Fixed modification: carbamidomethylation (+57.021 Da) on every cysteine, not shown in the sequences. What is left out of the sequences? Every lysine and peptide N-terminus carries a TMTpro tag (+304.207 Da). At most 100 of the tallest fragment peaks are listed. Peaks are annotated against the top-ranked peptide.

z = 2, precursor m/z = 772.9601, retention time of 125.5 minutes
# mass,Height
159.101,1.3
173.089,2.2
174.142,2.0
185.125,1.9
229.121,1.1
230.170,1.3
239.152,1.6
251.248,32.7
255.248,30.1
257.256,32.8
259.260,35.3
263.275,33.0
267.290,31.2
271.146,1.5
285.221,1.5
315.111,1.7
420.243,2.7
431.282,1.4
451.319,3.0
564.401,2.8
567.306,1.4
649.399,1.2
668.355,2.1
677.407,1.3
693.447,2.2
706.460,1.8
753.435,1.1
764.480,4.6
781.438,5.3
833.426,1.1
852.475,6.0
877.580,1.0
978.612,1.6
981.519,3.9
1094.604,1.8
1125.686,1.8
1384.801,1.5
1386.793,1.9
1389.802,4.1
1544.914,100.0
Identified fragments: 420.243: b1, 451.319: y1, 564.401: y2, 567.306: b2, 668.355: b3, 693.447: y3, 764.480: y4, 781.438: b4, 852.475: b5, 978.612: y6, 981.519: b6, 1094.604: b7, 1125.686: y7, 1544.914: prec
Top candidate: DFTLAELK - 0.90
Elemental formula: C59[13C]14H119N11[15N]4O20; Monoisotopic mass: 1543.9107 Da; Precursor mass error: -3.3 ppm; Intensity explained: 38%; Cleavages seen: 7 of 7; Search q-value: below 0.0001; Protein's organism: Cricetulus griseus; Neutral mass: 1543.906 Da; Order not shown by the fragments: none

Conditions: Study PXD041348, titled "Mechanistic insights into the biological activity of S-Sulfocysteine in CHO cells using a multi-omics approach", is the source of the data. In terms of species, the sample is from Cricetulus griseus. Recorded for this sample: run type: fraction series; strain: CHO-K1 GS; material: cells; extract: tryptic peptides, high pH reversed-phase fraction; fraction: fraction 3. For digestion, trypsin was used. The data come from timsTOF Pro.